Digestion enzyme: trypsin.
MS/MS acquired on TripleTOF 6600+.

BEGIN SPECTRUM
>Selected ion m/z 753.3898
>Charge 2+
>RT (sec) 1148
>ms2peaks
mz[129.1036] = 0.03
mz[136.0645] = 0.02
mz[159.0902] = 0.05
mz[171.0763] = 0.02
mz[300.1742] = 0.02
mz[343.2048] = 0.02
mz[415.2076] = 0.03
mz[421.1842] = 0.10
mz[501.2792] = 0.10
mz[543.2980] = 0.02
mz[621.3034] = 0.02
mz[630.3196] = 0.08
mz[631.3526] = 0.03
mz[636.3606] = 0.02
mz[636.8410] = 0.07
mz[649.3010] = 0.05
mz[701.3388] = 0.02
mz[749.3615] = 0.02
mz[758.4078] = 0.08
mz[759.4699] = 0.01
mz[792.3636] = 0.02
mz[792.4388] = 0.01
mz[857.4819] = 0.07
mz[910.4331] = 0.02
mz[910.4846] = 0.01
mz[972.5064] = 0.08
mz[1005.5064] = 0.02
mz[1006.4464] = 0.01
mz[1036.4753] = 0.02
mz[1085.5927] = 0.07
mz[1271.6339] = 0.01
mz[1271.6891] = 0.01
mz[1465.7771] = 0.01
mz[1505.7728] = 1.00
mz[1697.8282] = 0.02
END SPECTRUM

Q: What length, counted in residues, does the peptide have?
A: 13 residues.

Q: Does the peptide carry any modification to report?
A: None to report.

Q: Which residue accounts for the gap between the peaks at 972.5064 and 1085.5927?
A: A difference of 113.0863 is observed; it matches leucine or isoleucine (L/I), residue mass 113.0841.

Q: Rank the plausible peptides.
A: {"AYWLDVKEGTPAR": "very strong, 99%"}

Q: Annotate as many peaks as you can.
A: 343.2048 (y3) | 501.2792 (y5) | 630.3196 (y6) | 758.4078 (y7) | 857.4819 (y8) | 972.5064 (y9) | 1085.5927 (y10) | 543.2980 (y10 2+) | 1271.6891 (y11) | 421.1842 (b3) | 649.3010 (b5) | 1005.5064 (b8) | 621.3034 (a5) | 1505.7728 (p) | 159.0902 (immonium W)

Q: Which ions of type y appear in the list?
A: y3, y5, y6, y7, y8, y9, y10 and y11.

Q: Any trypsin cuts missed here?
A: 1, C-terminal to K7.

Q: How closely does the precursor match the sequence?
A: That is an error of -1.6 ppm, since the calculated m/z is 753.3910.